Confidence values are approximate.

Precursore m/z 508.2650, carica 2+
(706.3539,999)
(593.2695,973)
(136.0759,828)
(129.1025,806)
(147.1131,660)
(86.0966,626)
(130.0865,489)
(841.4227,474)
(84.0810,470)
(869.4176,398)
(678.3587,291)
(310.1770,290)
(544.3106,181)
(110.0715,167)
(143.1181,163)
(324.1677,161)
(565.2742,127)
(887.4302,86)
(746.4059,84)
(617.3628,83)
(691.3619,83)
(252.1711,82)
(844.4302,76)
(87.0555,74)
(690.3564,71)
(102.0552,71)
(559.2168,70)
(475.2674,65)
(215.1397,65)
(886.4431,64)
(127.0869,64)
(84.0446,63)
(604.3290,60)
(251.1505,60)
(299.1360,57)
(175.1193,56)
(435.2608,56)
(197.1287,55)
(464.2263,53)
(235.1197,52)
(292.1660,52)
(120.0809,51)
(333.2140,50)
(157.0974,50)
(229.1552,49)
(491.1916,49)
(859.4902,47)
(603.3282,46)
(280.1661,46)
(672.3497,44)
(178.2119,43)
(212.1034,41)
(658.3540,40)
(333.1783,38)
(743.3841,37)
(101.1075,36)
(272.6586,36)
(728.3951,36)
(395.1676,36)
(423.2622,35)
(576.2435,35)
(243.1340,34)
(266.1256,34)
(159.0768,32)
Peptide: W[+15.9949]FKDLYK
P(correct): 0.90
Modifications: oxidation on W1
Elemental formula: C51H70N10O12
Calculated mass: 1014.5175 Da
Mass error: -2.0 ppm
Matched intensity: 72%
Cleavages seen: 3 of 6
Precursor neutral mass: 1014.515 Da
Order not fixed by the main ion series: W1-D4
Assignments:
- 147.1131: y1+
- 310.1770: y2+
- 423.2622: y3+
- 593.2695: b4+
- 706.3539: b5+
- 869.4176: b6+
- 129.1025: y1-H2O+
- 130.0865: y1-NH3+
- 292.1660: y2-H2O+
- 576.2435: b4-NH3+
- 565.2742: a4+
- 678.3587: a5+
- 841.4227: a6+
- 84.0810: imm(K-NH3)
- 86.0966: imm(L/I)
- 101.1075: imm(K)
- 120.0809: imm(F)
- 136.0759: imm(Y)

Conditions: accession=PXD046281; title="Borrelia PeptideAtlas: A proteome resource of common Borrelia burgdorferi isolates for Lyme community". Sample: Borreliella burgdorferi.